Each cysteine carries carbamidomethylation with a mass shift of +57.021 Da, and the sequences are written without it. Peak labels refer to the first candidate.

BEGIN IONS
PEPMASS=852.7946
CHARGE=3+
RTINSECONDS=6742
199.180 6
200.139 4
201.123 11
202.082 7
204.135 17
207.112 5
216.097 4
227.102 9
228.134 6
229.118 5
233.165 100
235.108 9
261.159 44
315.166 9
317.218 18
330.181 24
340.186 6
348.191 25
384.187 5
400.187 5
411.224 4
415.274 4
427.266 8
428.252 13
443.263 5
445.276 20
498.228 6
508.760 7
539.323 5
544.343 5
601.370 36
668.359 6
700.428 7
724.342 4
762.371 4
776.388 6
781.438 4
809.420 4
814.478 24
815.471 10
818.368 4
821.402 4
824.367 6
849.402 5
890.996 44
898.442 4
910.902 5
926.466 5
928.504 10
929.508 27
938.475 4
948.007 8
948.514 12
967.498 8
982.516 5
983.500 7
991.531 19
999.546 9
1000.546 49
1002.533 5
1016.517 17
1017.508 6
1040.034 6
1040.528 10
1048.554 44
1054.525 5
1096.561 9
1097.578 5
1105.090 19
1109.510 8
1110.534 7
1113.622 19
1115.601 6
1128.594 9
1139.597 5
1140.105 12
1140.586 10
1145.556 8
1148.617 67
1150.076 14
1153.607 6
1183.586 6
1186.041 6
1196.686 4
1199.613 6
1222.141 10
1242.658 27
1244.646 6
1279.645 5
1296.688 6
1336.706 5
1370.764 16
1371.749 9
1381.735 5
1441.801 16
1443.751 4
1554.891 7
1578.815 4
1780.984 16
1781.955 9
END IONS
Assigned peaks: {"y2": 204.135, "y3": 317.218, "y4": 445.276, "y5": 544.343, "y6": 601.370, "y7": 700.428, "y8": 814.478, "y9": 929.508, "y10": 1000.546, "y11": 1113.622, "y12": 1242.658, "y13": 1370.764, "y14": 1441.801, "y15": 1554.891, "y17": 1780.984, "y17++": 890.996, "y18++": 948.007, "y19++": 991.531, "y20++": 1048.554, "y21++": 1105.090, "y22++": 1148.617, "y23++": 1222.141, "b2": 261.159, "b3": 348.191, "b7": 776.388, "b13": 1443.751, "y4-H2O": 427.266, "y4-NH3": 428.252, "y10-H2O": 982.516, "y10-NH3": 983.500, "y20-NH3++": 1040.034, "y21-NH3++": 1096.561, "y22-H2O++": 1139.597, "y22-NH3++": 1140.105, "b3-H2O": 330.181, "b4-H2O": 443.263, "b10-H2O": 1097.578, "b12-H2O": 1296.688, "a2": 233.165, "internal AK": 200.139, "internal SL": 201.123, "internal NS": 202.082, "internal FS-CO": 207.112, "internal PE": 227.102, "internal LN": 228.134, "internal FS": 235.108, "internal SLN": 315.166, "internal PEL": 340.186, "internal PELA": 411.224, "internal PELAK": 539.323, "internal PELAKE": 668.359, "y18++ isotope": 948.514, "y20-NH3++ isotope": 1040.528}
Sequence: IFSLNSNPELAKEIADNVGVQLGK 0.99
Modified residues: none
Formula: C113H186N30O37
Calculated monoisotopic mass: 2555.3595 Da
Matched intensity: 75%
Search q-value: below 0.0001
Protein match: Ribose-phosphate pyrophosphokinase (prs, A0ABM5M3B0)
Measured neutral mass: 2555.362 Da
Order not shown by the fragments: P8-E9, G23-K24

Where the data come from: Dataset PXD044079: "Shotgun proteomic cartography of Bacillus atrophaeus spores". organism=Bacillus atrophaeus ATCC 9372. For digestion, trypsin was used. The peptides were measured on Q Exactive HF.